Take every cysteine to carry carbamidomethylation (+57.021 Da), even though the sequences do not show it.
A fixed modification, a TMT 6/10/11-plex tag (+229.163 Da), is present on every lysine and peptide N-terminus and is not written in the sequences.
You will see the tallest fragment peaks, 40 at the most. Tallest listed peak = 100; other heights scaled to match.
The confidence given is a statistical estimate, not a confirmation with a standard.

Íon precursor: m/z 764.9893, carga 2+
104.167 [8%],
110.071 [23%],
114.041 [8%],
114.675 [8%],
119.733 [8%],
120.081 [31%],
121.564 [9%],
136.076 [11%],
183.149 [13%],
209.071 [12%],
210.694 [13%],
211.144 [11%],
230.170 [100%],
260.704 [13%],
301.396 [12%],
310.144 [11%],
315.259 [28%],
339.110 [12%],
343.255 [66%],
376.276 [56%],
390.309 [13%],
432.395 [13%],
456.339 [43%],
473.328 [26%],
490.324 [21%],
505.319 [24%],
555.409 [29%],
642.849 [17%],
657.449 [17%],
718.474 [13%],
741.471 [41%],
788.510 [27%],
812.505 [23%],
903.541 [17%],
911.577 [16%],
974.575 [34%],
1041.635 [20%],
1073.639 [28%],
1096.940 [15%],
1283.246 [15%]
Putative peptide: LLVADAVIEK (confidence 0.99)
Modifications: only the fixed ones
Calculated monoisotopic mass: 1527.9642 Da
Explained intensity: 59%
Backbone bonds with an ion: 9 of 9
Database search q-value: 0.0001
Protein match: tryptophan--tRNA ligase (WARS2, A0ABI7Z8J9)
Stretches of unproven order: none
Fragment assignments:
  376.276 y1
  505.319 y2
  788.510 y5
  903.541 y6
  974.575 y7
  1073.639 y8
  343.255 b1
  456.339 b2
  555.409 b3
  741.471 b5
  812.505 b6
  911.577 b7
  315.259 a1
  230.170 intact tag

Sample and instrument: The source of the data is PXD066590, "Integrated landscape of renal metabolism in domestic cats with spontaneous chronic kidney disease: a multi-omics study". Sampled organism(s): Felis catus. Sample details: material: kidney medulla. Digested with trypsin. What were the spectra measured on? Orbitrap Fusion Lumos.